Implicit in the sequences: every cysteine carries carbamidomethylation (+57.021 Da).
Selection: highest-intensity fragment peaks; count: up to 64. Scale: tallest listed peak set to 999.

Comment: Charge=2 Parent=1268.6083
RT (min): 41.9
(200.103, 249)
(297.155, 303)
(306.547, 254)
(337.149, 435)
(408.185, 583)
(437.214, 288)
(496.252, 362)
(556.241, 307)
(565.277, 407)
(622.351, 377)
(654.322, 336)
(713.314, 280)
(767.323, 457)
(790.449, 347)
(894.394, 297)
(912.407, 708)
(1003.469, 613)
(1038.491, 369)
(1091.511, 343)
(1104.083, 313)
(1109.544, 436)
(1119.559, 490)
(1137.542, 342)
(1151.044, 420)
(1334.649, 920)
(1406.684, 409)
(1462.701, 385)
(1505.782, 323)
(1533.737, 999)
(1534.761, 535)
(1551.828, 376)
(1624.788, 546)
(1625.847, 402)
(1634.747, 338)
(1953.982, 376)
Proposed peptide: AQGPAASAEEPKPVEAPAANSDQTVT
P(correct): 90%
Runners-up: none found
Molecular formula: C106H170N30O42; Monoisotopic mass: 2535.2089 Da; Precursor mass error: -2.7 ppm; Backbone bonds with an ion: 7 of 25; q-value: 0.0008; Protein's organism: Homo sapiens; Termini: one end was not made by the enzyme
Annotation: b2 (200.103), int(GPAA) (297.155), b4-NH3 (337.149), b5-NH3 (408.185), b6 (496.252), b7-H2O (565.277), b8 (654.322), b10-H2O (894.394), b10 (912.407), y10 (1003.469), b12-H2O (1119.559), b12 (1137.542), b24-NH3²⁺ (1151.044), b15 (1462.701), b16 (1533.737)

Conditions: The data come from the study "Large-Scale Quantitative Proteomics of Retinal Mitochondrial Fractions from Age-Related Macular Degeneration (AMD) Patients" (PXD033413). Sample source (organism): Homo sapiens. The sample was digested using trypsin. Measurements were performed with Orbitrap Fusion Lumos as the instrument.